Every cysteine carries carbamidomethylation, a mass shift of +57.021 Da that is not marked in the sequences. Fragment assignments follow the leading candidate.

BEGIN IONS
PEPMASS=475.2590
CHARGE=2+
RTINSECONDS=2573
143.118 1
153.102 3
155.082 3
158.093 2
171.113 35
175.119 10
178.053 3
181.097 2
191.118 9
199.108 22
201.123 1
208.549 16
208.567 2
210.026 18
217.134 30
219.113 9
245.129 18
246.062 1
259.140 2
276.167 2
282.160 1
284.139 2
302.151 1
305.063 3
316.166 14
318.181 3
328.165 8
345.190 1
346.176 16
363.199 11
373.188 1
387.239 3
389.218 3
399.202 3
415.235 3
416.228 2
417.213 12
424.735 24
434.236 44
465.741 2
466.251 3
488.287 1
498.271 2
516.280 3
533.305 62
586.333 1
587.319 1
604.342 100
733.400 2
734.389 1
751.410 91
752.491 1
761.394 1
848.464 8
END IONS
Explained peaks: 175.119: y1 +R; 276.167: y2 +T; 363.199: y3 +S; 434.236: y4 +A; 533.305: y5 +V; 604.342: y6 +A; 751.410: y7 +F; 848.464: y8 +P; 424.735: y8++; 199.108: b2 +TP; 346.176: b3 +F; 417.213: b4 +A; 516.280: b5 +V; 587.319: b6 +A; 158.093: y1-NH3; 259.140: y2-NH3; 345.190: y3-H2O; 416.228: y4-H2O; 586.333: y6-H2O; 733.400: y7-H2O; 734.389: y7-NH3; 181.097: b2-H2O; 328.165: b3-H2O; 399.202: b4-H2O; 498.271: b5-H2O; 171.113: a2; 318.181: a3; 389.218: a4; 488.287: a5; 466.251: parent-H2O++; 191.118: int FA-CO; 217.134: int PF-CO; 219.113: int FA; 245.129: int PF; 316.166: int PFA; 415.235: int PFAV
Candidate sequences:
  TPFAVASTR (confidence 0.99)
Modified residues: none
Explained intensity: 90%
Backbone bonds with an ion: 8 of 8
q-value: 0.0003
Source protein: Alpha-1B-glycoprotein (A1bg, Q19LI2)
Position in protein: 459-467
Species: Mus musculus
Measured neutral mass: 948.503 Da
Stretches of unproven order: none

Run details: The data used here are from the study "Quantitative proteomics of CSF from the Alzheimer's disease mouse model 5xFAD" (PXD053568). Sample: Mus musculus. Digestion protease: trypsin. These are HCD spectra acquired on Q Exactive HF.